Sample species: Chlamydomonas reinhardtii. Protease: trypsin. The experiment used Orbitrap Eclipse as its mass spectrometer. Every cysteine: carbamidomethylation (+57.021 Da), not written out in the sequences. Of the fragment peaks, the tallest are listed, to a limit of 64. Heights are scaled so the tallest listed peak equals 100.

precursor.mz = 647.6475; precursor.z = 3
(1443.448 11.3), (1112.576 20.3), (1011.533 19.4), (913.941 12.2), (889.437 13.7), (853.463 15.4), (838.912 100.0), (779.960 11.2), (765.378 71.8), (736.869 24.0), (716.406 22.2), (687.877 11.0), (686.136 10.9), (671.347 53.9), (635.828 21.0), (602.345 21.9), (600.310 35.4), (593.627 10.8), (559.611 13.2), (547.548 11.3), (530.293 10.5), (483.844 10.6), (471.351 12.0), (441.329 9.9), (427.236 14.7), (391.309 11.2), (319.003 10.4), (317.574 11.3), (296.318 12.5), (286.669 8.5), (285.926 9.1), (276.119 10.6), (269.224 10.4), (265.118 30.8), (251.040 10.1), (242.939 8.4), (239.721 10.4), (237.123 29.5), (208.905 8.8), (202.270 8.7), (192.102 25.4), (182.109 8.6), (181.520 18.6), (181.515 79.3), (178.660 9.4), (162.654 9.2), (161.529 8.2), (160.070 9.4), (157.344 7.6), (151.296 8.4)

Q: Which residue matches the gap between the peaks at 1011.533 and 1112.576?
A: The difference is 101.043, which corresponds to threonine (T), residue mass 101.048.

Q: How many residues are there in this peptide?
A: Residues: 19.

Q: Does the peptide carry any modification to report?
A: No modifications to list.

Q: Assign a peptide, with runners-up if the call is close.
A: YTFGMAASTSAHSQAALAR
How sure: confident, 99%

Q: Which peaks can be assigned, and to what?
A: y_7 716.406, y_8 +H 853.463, y_8²⁺ 427.236, y_10 +SA 1011.533, y_11 +T 1112.576, y_12²⁺ +S 600.310, y_13²⁺ +A 635.828, y_14²⁺ +A 671.347, y_15²⁺ +M 736.869, y_16²⁺ +G 765.378, y_17²⁺ +F 838.912, y_17³⁺ 559.611, y_18²⁺ +T 889.437, b_2 +YT 265.118, a_2 237.123, int STS 276.119